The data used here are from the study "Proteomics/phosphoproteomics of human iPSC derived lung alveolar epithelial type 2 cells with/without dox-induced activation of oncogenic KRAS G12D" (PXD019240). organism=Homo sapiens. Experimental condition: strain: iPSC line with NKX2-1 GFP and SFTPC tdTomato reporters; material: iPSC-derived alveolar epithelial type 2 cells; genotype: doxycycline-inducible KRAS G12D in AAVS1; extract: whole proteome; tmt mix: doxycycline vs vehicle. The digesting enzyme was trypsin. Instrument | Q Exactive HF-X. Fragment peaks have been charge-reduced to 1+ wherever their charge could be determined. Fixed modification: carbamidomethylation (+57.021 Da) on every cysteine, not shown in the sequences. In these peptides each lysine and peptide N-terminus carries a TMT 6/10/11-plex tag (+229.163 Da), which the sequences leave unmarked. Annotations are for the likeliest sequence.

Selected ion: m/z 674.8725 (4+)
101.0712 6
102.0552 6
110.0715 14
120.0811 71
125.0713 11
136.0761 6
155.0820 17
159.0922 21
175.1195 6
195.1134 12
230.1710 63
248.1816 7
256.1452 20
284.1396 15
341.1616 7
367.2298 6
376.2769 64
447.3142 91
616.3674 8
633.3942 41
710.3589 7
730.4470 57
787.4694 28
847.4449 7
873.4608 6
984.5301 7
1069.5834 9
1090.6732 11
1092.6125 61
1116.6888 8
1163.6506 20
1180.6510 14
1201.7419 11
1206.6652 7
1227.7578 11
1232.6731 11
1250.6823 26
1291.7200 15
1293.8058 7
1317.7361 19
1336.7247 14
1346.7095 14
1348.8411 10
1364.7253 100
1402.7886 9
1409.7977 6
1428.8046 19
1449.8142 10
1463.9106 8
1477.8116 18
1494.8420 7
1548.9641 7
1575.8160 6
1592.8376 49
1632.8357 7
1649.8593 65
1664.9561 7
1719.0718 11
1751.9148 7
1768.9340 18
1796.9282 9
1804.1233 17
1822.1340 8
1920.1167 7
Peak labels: 376.2769 is y1+; 447.3142 is y2+; 633.3942 is y3+; 730.4470 is y4+; 787.4694 is y5+; 1092.6125 is b5+; 1163.6506 is b6+; 1250.6823 is b7+; 1364.7253 is b8+; 1477.8116 is b9+; 1592.8376 is b10+; 1649.8593 is b11+; 1796.9282 is b12+; 616.3674 is y3-NH3+; 1232.6731 is b7-H2O+; 1346.7095 is b8-H2O+; 1575.8160 is b10-NH3+; 1632.8357 is b11-NH3+; 1336.7247 is a8+; 1449.8142 is a9+; 1768.9340 is a12+; 155.0820 is internal-GP; 256.1452 is internal-PW-CO; 284.1396 is internal-PW; 341.1616 is internal-GPW; 102.0552 is Imm-E; 120.0811 is Imm-F; 159.0922 is Imm-W; 230.1710 is intact tag
First choice: FKENDASNIDGFLGPWAK (0.99)
Mods: only the fixed ones
Calculated mass: 2695.4578 Da
Intensity explained: 74%
Backbone bonds with an ion: 13 of 17
Protein: Pre-mRNA-processing factor 17 (CDC40, O60508)
Position in protein: 181-198
Species: Homo sapiens
Precursor neutral mass: 2695.461 Da
Order not shown by the fragments: F1-D5